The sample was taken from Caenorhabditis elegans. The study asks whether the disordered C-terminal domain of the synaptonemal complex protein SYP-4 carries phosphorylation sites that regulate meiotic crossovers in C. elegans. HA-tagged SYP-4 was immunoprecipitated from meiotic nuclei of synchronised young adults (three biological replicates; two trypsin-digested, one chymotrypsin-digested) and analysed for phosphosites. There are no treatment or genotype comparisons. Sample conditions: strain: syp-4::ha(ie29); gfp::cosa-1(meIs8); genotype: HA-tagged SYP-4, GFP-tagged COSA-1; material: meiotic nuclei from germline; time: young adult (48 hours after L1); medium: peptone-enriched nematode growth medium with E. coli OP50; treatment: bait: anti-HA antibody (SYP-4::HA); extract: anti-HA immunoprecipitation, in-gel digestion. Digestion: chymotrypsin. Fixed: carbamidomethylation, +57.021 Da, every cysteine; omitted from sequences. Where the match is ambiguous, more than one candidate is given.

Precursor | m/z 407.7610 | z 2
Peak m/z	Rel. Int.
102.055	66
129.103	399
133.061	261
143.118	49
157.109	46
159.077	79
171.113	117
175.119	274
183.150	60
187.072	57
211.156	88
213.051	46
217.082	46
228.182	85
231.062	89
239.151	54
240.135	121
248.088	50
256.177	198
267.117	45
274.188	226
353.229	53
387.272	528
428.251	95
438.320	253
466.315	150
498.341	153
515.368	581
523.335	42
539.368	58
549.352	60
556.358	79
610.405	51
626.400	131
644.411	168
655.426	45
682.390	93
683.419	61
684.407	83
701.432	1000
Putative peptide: LGEKIVR, 99%
Modifications: none
Elemental formula: C36H67N11O10
Error: +0.3 ppm
Matched intensity: 64%
Cleavages seen: 6 of 6
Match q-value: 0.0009
Protein match: Large ribosomal subunit protein uL6 (rpl-9, Q95Y90)
Location: 116-122
Species: Caenorhabditis elegans
Neutral mass: 813.507 Da
Specificity: one end was not made by the enzyme
Labelled peaks:
175.12: y1
274.19: y2
387.27: y3
515.37: y4
644.41: y5
701.43: y6
171.11: b2
428.25: b4
157.11: y1-H2O
256.18: y2-H2O
498.34: y4-NH3
626.40: y5-H2O
683.42: y6-H2O
684.41: y6-NH3
143.12: a2
159.08: int GE-CO
187.07: int GE
102.06: imm E